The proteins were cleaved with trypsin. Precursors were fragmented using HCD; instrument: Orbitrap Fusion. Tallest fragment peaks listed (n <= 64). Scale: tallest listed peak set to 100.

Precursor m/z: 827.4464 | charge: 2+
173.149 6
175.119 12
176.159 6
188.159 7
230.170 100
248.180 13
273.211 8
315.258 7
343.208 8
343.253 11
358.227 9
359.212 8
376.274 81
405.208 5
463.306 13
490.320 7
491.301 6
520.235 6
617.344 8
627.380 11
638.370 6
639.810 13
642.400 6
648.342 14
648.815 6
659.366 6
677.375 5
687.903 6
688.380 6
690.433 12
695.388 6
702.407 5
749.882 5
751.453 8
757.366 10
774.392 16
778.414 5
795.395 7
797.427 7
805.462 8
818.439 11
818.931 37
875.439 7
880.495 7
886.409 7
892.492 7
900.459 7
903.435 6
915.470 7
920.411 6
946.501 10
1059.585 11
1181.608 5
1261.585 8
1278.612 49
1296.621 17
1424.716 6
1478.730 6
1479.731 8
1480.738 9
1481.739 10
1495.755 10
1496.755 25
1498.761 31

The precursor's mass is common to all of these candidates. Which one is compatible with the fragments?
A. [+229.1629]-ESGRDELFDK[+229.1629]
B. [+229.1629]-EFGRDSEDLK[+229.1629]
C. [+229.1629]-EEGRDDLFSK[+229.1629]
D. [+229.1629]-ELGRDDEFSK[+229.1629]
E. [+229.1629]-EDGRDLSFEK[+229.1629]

A
How many b and y ions does each candidate match? 12 for A, 5 for B, 6 for C, 7 for D and 6 for E.

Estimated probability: 0.99
Peak labels: 230.170 [whole tag]; 359.212 [b1]; 376.274 [y1]; 491.301 [y2]; 638.370 [y3]; 639.810 [b9++]; 648.342 [y9++]; 659.366 [b4]; 751.453 [y4]; 757.366 [b5-NH3]; 774.392 [b5]; 818.439 [precursor-H2O++]; 818.931 [precursor-NH3++]; 875.439 [a6]; 880.495 [y5]; 886.409 [b6-NH3]; 903.435 [b6]; 1261.585 [b9-NH3]; 1278.612 [b9]